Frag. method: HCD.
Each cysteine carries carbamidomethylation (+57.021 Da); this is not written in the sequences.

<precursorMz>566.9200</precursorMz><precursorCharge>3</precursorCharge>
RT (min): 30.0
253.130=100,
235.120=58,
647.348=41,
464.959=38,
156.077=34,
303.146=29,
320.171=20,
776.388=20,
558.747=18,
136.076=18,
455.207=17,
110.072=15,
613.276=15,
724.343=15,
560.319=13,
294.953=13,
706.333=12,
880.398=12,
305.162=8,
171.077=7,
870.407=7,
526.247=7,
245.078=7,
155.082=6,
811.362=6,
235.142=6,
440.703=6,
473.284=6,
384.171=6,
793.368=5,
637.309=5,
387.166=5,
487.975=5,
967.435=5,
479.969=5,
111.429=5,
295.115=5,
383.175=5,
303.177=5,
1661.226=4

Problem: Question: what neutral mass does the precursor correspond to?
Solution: Multiplying (m/z − 1.00728) by 3 gives a neutral mass of 1697.738 Da.

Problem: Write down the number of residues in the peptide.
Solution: It contains 16 residues.

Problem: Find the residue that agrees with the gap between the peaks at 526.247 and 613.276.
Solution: The peaks are 87.029 apart, matching serine (S) with residue mass 87.032.

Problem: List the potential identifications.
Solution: YRPGYSSSSTSAAMPH
Estimated confidence: 90%
Close rivals: -

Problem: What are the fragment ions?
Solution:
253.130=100 y(2),
235.120=58 y(2)-18,
647.348=41 ?,
464.959=38 ?,
156.077=34 y(1),
303.146=29 b(2)-17,
320.171=20 b(2),
776.388=20 ?,
558.747=18 ?,
136.076=18 Y immonium,
455.207=17 y(4),
110.072=15 H immonium,
613.276=15 y(6),
724.343=15 b(6),
560.319=13 ?,
294.953=13 ?,
706.333=12 b(6)-18,
880.398=12 b(8)-18,
305.162=8 ?,
171.077=7 ?,
870.407=7 ?,
526.247=7 y(5),
245.078=7 ?,
155.082=6 int. PG,
811.362=6 ?,
235.142=6 ?,
440.703=6 b(8)-18^2,
473.284=6 ?,
384.171=6 y(3),
793.368=5 b(7)-18,
637.309=5 b(5),
387.166=5 ?,
487.975=5 ?,
967.435=5 b(9)-18,
479.969=5 ?,
111.429=5 ?,
295.115=5 ?,
383.175=5 ?,
303.177=5 ?,
1661.226=4 ?

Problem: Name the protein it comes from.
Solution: Palmitoyltransferase ZDHHC5 (ZDHHC5, Q9C0B5), residues 354 to 369.

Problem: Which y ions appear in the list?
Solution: y1, y2, y3, y4, y5 and y6.